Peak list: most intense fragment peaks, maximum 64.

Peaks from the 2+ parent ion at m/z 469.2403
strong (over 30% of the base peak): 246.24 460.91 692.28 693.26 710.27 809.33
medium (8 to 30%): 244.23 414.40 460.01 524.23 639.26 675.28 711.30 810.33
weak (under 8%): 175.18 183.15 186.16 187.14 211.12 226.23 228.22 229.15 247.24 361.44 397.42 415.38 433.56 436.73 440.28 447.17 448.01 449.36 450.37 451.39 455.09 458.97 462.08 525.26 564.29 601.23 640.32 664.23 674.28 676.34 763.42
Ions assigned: y1 +R (175.18), y2 +A (246.24), y4 +YD (524.23), y5 +D (639.26), y6 +A (710.27), y7 +V (809.33), b4 (414.40), b6 +YD (692.28), b2-NH3 (211.12), b6-H2O (674.28), b6-NH3 (675.28), prec-H2O++ (460.01), b4 iso1 (415.38), y4 iso1 (525.26), y5 iso1 (640.32), b6-NH3 iso1 (676.34), b6 iso1 (693.26), y6 iso1 (711.30), y7 iso1 (810.33)
Top hit: KVADYDAR (very high, 99%)
Precursor mass error: -0.5 ppm | Share of listed intensity explained: 78% | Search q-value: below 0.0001 | Protein match: PDZ domain-containing protein (BEMITA_LOCUS12184, A0A9P0AKM1) | Position in protein: 62-69 | Taxon: Bemisia tabaci | Observed mass: 936.466 Da

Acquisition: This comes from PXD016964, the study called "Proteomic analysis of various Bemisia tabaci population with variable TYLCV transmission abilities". This sample is of Bemisia tabaci origin. Recorded for this sample: material: whole adult insects; medium: cotton seedlings. Digestion was done with trypsin. Spectra from LTQ Orbitrap Velos. Expect fragment mass errors of up to 0.5 m/z.